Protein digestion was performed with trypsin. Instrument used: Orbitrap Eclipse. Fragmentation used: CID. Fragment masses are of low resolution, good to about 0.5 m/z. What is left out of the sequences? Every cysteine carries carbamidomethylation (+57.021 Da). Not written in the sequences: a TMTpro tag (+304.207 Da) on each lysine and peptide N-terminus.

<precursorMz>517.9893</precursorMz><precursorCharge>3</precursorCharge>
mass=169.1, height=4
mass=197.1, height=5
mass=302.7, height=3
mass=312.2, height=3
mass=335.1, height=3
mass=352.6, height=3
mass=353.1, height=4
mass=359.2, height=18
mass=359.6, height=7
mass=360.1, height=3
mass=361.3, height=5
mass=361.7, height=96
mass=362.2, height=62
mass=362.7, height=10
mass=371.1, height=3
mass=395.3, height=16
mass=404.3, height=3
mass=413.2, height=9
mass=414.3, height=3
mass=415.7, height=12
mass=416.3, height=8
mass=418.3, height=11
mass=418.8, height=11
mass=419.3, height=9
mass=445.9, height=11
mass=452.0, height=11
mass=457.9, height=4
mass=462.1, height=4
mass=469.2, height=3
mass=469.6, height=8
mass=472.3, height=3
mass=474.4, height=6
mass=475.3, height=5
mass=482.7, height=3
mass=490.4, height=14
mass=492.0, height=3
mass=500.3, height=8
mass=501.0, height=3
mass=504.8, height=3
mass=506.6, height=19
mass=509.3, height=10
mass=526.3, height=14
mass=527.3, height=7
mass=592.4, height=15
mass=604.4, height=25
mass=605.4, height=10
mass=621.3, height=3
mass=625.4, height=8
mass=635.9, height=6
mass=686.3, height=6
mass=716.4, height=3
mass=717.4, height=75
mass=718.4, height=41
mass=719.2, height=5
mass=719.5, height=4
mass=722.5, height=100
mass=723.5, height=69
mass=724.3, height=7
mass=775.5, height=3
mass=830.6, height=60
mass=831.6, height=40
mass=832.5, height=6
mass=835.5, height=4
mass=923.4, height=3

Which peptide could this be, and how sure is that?
1. VAELLPVLTHR (high)

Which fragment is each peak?
312.2 y2+ | 361.7 y6++ | 395.3 y3-H2O+ | 404.3 b1+ | 413.2 y3+ | 414.3 y3+ isotope | 415.7 b5++ | 418.3 y7++ | 509.3 y4-NH3+ | 526.3 y4+ | 604.4 b3+ | 605.4 b3+ isotope | 625.4 y5+ | 717.4 b4+ | 718.4 b4+ isotope | 722.5 y6+ | 830.6 b5+ | 831.6 b5+ isotope | 835.5 y7+

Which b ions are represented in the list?
b1, b3, b4 and b5.

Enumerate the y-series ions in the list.
y2, y3, y4, y5, y6 and y7.